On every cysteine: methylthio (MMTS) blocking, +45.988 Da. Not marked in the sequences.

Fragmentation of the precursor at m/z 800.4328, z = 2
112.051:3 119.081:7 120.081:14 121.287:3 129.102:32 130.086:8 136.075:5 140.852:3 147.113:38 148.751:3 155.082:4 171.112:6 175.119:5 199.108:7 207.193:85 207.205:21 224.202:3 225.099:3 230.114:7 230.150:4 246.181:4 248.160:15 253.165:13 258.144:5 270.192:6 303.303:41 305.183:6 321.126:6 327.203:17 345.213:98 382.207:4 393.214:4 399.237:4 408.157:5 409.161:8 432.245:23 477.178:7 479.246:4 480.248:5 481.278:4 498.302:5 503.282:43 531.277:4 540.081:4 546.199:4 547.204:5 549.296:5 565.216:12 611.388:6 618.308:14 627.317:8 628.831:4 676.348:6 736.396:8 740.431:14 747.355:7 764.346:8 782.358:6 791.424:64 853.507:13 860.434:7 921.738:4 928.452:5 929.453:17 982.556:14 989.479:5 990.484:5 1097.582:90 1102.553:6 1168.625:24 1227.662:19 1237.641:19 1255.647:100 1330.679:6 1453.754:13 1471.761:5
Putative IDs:
1) LREVIEIEDASPTK (prob. 0.99)
Modifications: none | Elemental formula: C69H118N18O25 | Calculated mass: 1598.8516 Da | Matched intensity: 68% | Bond coverage: 12 of 13 | From protein: Transcriptional regulator ATRX (Atrx, Q61687) | Protein positions: 1502-1515 | Precursor neutral mass: 1598.851 Da | Order not fixed by the main ion series: L1-R2
Labelled peaks: 129.102 y1-H2O; 130.086 y1-NH3; 147.113 y1; 171.112 int. PT-CO; 199.108 int. PT; 230.150 y2-H2O; 248.160 y2; 253.165 b2-NH3; 270.192 b2; 327.203 y3-H2O; 345.213 y3; 382.207 b3-NH3; 399.237 b3; 432.245 y4; 481.278 b4-NH3; 498.302 b4; 503.282 y5; 549.296 b9²⁺; 611.388 b5; 618.308 y6; 740.431 b6; 747.355 y7; 791.424 p-H2O²⁺; 853.507 b7; 860.434 y8; 982.556 b8; 989.479 y9; 990.484 y9 iso1; 1097.582 b9; 1102.553 y10; 1168.625 b10; 1227.662 a11; 1237.641 b11-H2O; 1255.647 b11; 1330.679 y12; 1453.754 b13

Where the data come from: The sample was sourced from Mus musculus. Sample conditions: strain: TSGFP trophoblast stem cell line; material: trophoblast stem cells; genotype: Tbl1x-3xFlag overexpression; treatment: PD0325901; dose: 3 µM; extract: anti-FLAG co-immunoprecipitation of nuclear extract, on-bead digest; method: Q Exactive HF. Proteins were digested with trypsin. Which fragmentation method? HCD.